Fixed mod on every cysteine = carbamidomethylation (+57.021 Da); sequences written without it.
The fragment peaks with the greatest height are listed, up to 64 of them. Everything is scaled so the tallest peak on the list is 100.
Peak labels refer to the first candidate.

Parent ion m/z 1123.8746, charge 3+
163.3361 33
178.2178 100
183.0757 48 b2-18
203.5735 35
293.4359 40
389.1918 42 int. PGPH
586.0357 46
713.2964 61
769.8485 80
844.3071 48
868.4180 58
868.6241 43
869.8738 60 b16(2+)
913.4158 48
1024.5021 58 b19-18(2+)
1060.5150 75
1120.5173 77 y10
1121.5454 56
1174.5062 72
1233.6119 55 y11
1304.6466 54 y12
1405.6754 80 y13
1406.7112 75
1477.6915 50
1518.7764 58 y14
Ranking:
1) EALPGPHYYTWGDHGGIITAIAQGMETNELK (60%)
2) anything else (40%)

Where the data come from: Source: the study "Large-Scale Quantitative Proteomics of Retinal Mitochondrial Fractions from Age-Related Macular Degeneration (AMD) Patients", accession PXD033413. The biological source of the sample is Homo sapiens. Sample details: material: retinal pigment epithelium, organelle-enriched fraction; clinical group: no AMD (Minnesota Grading System stage 1). The protease here was trypsin. Measured on Orbitrap Fusion Lumos.